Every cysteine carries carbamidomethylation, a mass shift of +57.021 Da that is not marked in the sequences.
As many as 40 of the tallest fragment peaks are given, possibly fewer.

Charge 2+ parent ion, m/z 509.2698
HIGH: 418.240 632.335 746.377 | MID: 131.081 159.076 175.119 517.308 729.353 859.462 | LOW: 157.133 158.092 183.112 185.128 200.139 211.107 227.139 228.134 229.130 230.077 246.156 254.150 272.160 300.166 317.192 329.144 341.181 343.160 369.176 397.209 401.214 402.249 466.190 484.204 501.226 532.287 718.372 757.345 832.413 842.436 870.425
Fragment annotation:
  131.08 a2
  157.13 internal-AL-CO
  158.09 y1-NH3
  159.08 b2
  175.12 y1
  185.13 internal-AL
  200.14 internal-LN-CO
  228.13 internal-LN
  229.13 y2-NH3
  230.08 internal-ND
  246.16 y2
  254.15 b3-H2O
  272.16 b3
  300.17 y3-NH3
  317.19 y3
  329.14 internal-NDV
  343.16 internal-LND
  369.18 b4-NH3
  401.21 y4-NH3
  418.24 y4
  484.20 b5-NH3
  501.23 b5
  517.31 y5
  632.34 y6
  729.35 y7-NH3
  746.38 y7
  842.44 y8-NH3
  859.46 y8
Proposed peptide: SALNDVTAAR
ID confidence: very high
Precursor error: -0.0 ppm | Explained intensity: 92% | Observed mass: 1016.525 Da | Order taken from the database: S1-A2

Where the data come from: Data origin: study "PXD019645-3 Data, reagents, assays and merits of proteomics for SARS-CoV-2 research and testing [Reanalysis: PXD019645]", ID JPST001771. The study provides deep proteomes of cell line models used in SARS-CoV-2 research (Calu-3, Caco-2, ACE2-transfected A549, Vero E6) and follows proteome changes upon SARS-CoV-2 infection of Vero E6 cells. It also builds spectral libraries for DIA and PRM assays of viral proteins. Cell lysates digested, peptides fractionated into many fractions (possibly stable isotope labelled), analysed by LC-MS/MS on an Orbitrap Fusion Lumos; reanalysed with MaxQuant. The peptides come from proteins digested with trypsin. Acquisition was done on Orbitrap Fusion Lumos.